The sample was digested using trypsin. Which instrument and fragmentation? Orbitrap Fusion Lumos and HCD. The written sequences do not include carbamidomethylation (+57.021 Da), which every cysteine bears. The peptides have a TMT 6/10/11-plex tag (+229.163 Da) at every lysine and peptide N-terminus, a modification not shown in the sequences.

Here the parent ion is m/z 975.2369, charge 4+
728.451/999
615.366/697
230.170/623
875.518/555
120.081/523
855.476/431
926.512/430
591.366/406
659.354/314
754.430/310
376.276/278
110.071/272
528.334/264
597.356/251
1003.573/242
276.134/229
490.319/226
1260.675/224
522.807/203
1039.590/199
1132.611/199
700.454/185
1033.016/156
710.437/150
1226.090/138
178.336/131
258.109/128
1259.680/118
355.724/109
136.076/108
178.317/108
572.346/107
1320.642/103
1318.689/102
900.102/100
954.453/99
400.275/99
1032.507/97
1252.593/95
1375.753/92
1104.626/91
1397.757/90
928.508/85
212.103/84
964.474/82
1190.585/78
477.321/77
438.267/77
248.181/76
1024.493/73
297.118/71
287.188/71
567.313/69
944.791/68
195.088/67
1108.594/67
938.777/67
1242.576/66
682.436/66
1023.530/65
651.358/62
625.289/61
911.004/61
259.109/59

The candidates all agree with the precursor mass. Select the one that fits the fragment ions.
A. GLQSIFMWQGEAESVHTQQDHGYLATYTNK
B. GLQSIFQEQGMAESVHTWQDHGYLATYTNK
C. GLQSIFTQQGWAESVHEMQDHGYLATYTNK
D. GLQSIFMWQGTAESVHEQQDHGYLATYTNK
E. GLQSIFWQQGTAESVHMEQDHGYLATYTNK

B, i.e. GLQSIFQEQGMAESVHTWQDHGYLATYTNK.

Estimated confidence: 0.99
Peak annotations: 110.07 = H immonium; 120.08 = F immonium; 136.08 = Y immonium; 195.09 = internal HG; 230.17 = whole tag; 258.11 = internal QE; 276.13 = internal FQ; 287.19 = b1; 376.28 = y1; 400.28 = b2; 490.32 = y2; 528.33 = b3; 591.37 = y3; 597.36 = b4-H2O; 615.37 = b4; 700.45 = a5; 710.44 = b5-H2O; 728.45 = b5; 754.43 = y4; 855.48 = y5; 875.52 = b6; 926.51 = y6; 1003.57 = b7; 1032.51 = y15 2+; 1033.02 = y15 2+ 13C; 1039.59 = y7; 1104.63 = a8; 1132.61 = b8; 1259.68 = y9; 1260.68 = b9